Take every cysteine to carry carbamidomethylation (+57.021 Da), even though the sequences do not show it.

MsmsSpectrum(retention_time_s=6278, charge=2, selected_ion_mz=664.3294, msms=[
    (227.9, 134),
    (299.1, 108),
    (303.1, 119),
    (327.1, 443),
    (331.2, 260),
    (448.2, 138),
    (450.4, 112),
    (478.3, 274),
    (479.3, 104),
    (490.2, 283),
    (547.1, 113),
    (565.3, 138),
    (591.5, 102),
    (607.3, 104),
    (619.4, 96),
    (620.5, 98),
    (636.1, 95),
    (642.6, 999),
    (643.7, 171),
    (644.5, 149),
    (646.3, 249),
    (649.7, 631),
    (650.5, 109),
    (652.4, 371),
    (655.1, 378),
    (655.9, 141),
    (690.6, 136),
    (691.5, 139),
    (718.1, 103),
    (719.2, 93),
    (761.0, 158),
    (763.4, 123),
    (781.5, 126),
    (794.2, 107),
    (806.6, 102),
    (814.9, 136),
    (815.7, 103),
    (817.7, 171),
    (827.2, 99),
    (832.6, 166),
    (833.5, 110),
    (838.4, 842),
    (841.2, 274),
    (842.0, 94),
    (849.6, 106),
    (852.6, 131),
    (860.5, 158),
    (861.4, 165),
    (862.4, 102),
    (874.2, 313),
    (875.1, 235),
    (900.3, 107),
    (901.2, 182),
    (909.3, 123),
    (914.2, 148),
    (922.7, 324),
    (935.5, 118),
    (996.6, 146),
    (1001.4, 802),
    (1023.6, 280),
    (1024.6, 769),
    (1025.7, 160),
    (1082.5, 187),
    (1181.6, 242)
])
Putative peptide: (carb)-ALVYGESDGFVK (probable)
Calculated mass: 1326.6456 Da | Precursor mass error: -1.0 ppm | Intensity explained: 30% | Backbone bonds with an ion: 9 of 11 | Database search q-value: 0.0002 | Protein match: Dihydrolipoyl dehydrogenase (bfmBC, P54533) | Position in protein: 395-406 | Protein's organism: Bacillus subtilis | Observed mass: 1326.644 Da | Stretches of unproven order: L2-V3, G5-E6
Identified fragments: 838.4 y8 | 1001.4 y9 | 327.1 b3 | 655.1 p-H2O++ | 652.4 y6 | 490.2 b4 | 1181.6 b11 | 1082.5 b10 | 565.3 y5 | 763.4 b7 | 935.5 b9 | 450.4 y4 | 607.3 y11++

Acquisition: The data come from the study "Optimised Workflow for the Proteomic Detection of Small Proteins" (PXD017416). This sample is of Bacillus subtilis subsp. subtilis str. 168 origin. Sample conditions: strain: 168 trp+; material: cells; extract: Lys-C digest; method: LTQ Orbitrap Elite, CID. Ion dissociation was performed by CID. Fragments were measured at unit resolution, so match them within 0.5 m/z.